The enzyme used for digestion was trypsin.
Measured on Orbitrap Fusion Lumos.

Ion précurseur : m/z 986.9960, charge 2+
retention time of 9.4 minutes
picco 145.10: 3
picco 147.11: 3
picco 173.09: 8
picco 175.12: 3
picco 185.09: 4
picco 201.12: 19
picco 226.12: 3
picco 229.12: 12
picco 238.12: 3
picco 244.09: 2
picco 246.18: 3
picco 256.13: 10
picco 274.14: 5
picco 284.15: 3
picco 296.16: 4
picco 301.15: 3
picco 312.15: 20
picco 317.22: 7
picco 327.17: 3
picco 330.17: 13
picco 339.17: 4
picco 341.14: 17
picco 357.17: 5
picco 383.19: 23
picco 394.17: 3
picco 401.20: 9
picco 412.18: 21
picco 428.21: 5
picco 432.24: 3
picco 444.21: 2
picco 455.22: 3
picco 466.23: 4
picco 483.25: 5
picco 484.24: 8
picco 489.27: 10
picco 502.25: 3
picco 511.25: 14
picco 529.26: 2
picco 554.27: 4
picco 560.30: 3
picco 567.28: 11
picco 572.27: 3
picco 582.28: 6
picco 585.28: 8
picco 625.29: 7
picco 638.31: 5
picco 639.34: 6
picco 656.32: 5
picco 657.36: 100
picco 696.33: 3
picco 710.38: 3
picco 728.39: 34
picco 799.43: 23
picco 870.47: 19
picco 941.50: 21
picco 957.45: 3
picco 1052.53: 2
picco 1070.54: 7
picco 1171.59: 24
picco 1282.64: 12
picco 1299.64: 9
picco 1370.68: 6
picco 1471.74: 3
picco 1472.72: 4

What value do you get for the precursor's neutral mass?
The m/z less the proton mass (1.00728), all multiplied by 2, is 1971.977 Da.

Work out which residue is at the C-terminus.
K, that is, lysine.

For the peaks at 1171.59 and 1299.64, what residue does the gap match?
Gap: 128.05 | Match: glutamine (Q) | Residue mass: 128.06

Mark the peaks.
147.11: y1
246.18: y2
317.22: y3
432.24: y4
489.27: y5
560.30: y6
657.36: y7
728.39: y8
799.43: y9
870.47: y10
941.50: y11
1070.54: y12
1171.59: y13
1299.64: y14
1370.68: y15
1471.74: y16
229.12: b2
330.17: b3
401.20: b4
502.25: b5
639.34: y7-H2O
710.38: y8-H2O
1052.53: y12-H2O
1282.64: y14-NH3
312.15: b3-H2O
383.19: b4-H2O
484.24: b5-H2O
585.28: b6-H2O
656.32: b7-H2O
201.12: a2
145.10: internal TA-CO
173.09: internal TA
226.12: internal PAG
244.09: internal AGD
256.13: internal TAT-H2O
274.14: internal TAT
301.15: internal TAQ
341.14: internal PAGD
412.18: internal PAGDA
511.25: internal PAGDAV

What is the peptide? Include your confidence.
DITATTAQTEAAAAPAGDAVK, probability 0.99

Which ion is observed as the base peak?
It is y7 at m/z 657.36: the last 7 residues (PAGDAVK), charge 1+.

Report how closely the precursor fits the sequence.
m/z calculated: 986.9947. Resulting error: +1.3 ppm.